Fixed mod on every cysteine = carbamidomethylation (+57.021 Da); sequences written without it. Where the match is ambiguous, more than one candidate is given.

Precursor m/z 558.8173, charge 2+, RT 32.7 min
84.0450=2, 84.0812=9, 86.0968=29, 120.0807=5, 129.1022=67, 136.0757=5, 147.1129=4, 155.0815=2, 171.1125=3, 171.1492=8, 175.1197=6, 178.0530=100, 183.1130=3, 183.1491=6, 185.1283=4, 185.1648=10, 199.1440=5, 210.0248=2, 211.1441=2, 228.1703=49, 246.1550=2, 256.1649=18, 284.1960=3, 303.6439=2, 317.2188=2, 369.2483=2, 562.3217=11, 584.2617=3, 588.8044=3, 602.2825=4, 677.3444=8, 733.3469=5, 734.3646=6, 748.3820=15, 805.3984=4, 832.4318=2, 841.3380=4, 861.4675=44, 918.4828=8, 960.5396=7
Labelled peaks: none made
Sequence: no reliable match

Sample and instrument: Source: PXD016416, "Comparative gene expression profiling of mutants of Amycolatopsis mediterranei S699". Sample species: Amycolatopsis mediterranei S699. The sample: material: cells. Enzyme: trypsin. Spectra were acquired on Q Exactive.